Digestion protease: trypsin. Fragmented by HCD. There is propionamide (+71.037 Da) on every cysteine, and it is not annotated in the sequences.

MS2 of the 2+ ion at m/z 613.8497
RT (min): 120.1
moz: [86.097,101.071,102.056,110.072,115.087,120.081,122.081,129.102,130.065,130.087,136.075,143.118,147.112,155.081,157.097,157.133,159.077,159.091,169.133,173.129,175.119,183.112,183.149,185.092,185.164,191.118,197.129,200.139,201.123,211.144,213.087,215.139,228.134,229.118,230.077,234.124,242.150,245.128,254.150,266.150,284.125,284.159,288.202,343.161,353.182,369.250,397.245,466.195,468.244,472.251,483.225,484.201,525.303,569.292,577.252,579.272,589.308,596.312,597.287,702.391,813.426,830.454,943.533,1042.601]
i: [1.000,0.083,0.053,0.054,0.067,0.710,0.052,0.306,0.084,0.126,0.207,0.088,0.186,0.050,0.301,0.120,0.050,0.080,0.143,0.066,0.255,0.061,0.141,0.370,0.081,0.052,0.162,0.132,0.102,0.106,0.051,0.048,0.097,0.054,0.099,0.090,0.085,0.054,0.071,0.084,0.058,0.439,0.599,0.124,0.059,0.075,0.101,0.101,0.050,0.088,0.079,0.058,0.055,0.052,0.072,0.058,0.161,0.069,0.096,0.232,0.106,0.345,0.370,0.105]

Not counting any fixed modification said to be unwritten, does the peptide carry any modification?
No, there is none to report.

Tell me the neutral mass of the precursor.
1225.685 Da, from (m/z − 1.00728) × 2.

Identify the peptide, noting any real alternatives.
SPVLQIWDLR (99%)

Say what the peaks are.
y1+ 175.119, y2+ 288.202, y4+ 589.308, y5+ 702.391, y6+ 830.454, y7+ 943.533, y8+ 1042.601, b2+ 185.092, b3+ 284.159, b4+ 397.245, b5+ 525.303, y6-NH3+ 813.426, b3-H2O+ 266.150, a2+ 157.097, a4+ 369.250, internal PV-CO 169.133, internal PV 197.129, internal DL-CO 201.123, internal DL 229.118, internal LQ 242.150, imm L/I 86.097, imm Q 101.071, imm W 159.091

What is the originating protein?
Sec16 Sec23-binding domain-containing protein (PANT1444_LOCUS15720, A0A6T7T6A7, Phaeocystis antarctica), residues 263 to 272 (shared; other genes: 1).

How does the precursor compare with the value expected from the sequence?
The calculated value is m/z 613.8482, and the resulting error is +2.4 ppm.

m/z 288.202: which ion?
The identity of the m/z 288.202 peak is y2+: the last 2 residues (LR), charge 1+.

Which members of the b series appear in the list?
b2, b3, b4 and b5.